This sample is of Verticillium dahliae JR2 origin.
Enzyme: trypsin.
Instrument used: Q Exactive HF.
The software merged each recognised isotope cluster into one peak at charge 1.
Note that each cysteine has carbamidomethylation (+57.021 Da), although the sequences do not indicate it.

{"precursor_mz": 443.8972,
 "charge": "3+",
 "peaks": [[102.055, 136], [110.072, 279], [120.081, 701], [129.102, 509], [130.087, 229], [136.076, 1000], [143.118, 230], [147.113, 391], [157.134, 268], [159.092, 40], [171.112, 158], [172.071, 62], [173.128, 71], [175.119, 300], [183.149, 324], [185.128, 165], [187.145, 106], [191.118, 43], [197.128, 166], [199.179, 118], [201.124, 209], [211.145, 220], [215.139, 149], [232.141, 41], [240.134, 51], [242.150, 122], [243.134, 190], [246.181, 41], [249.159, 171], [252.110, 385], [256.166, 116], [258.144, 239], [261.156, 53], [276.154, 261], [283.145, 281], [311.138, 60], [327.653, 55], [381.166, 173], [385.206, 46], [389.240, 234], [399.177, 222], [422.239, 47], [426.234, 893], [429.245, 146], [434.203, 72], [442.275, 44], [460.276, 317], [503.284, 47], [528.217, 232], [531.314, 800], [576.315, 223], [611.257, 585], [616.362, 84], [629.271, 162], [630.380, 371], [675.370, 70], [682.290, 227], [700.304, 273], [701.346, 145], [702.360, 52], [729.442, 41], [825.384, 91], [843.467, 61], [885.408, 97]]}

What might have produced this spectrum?
HNFETAVAALEK - firm, 99%

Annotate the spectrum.
531.314: y5
120.081: immonium F
611.257: b5-18
129.102: y1-18
147.113: y1
252.110: b2
630.380: y6
460.276: y4
110.072: immonium H
700.304: b6
157.134: internal AL-28
276.154: y2
258.144: y2-18
389.240: y3
528.217: b4
143.118: internal AV-28
130.087: y1-17
682.290: b6-18
399.177: b3
243.134: internal LE
381.166: b3-18
185.128: internal AL
629.271: b5
171.112: internal AV
215.139: internal LE-28
102.055: immonium E
242.150: internal AVA
256.166: internal AAL
385.206: internal AALE

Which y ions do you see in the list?
y1, y2, y3, y4, y5 and y6.